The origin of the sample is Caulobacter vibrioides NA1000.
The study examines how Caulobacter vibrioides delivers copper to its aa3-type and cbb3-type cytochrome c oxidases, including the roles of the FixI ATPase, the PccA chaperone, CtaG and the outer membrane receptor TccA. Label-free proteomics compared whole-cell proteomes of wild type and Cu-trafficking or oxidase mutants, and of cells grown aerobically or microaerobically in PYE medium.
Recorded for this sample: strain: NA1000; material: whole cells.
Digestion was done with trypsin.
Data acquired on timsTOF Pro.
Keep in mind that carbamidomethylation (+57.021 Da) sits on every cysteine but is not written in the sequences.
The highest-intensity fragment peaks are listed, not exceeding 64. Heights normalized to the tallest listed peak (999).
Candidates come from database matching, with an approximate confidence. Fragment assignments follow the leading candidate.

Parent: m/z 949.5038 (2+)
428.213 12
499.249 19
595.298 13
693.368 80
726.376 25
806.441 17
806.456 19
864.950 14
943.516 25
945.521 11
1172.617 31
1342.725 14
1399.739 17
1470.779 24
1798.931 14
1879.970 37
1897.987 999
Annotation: 428.213 -> b5 | 499.249 -> b6 | 693.368 -> y6 | 726.376 -> b9 | 806.456 -> y7 | 943.516 -> y8 | 1172.617 -> y10 | 1342.725 -> y12 | 1399.739 -> y13 | 1470.779 -> y14 | 1798.931 -> y18 | 1897.987 -> prec
Best hit: VAAGEAGGITQHIGAYQVR
Estimated confidence: 90%
Modified residues: none
Chemical formula: C82H132N26O26
Theoretical neutral mass: 1896.9806 Da
Precursor mass error: +6.6 ppm
Cleavages seen: 8 of 18
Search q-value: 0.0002
Organism: Caulobacter vibrioides
Precursor neutral mass: 1896.993 Da